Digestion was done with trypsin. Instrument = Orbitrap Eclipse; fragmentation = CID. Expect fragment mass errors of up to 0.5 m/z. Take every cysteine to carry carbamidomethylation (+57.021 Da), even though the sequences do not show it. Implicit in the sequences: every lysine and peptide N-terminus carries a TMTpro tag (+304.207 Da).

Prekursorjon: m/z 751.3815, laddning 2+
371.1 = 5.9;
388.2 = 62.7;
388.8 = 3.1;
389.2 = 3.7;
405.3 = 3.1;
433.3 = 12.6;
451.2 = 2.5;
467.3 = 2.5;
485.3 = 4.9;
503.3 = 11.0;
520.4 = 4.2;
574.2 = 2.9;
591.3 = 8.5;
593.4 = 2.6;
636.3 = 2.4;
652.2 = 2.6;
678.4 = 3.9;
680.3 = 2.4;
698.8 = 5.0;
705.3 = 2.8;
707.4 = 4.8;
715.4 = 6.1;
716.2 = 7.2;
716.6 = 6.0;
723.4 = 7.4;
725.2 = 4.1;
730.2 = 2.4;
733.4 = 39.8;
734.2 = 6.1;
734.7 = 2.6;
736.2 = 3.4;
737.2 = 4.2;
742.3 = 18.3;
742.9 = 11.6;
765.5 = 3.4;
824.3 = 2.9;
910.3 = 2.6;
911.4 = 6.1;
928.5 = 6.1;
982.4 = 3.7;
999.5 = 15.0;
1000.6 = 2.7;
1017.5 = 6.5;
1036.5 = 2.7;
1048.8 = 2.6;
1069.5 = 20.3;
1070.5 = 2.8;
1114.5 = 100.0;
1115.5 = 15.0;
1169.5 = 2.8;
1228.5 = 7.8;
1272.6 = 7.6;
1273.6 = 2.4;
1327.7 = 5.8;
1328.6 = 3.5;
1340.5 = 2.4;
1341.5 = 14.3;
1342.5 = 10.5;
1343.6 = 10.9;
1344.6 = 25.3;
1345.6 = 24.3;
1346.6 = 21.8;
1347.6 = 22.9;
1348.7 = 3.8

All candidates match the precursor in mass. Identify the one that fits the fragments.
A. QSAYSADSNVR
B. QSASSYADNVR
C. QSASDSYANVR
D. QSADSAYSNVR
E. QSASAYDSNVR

Answer: B, QSASSYADNVR.

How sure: 0.99
Ion assignments:
* 1114.5 = b8+
* 388.2 = y3+
* 1069.5 = y10+
* 742.3 = precursor-H2O++
* 999.5 = b7+
* 1115.5 = b8+ isotope
* 433.3 = b1+
* 503.3 = y4+ or b2-NH3+
* 591.3 = b3+
* 1228.5 = b9+
* 928.5 = b6+
* 371.1 = y3-NH3+
* 1327.7 = b10+
* 485.3 = y4-H2O+
* 678.4 = b4+
* 1328.6 = b10+ isotope
* 765.5 = b5+
* 405.3 = a1+
* 824.3 = y7+
* 1070.5 = y10+ isotope
* 1000.6 = b7+ isotope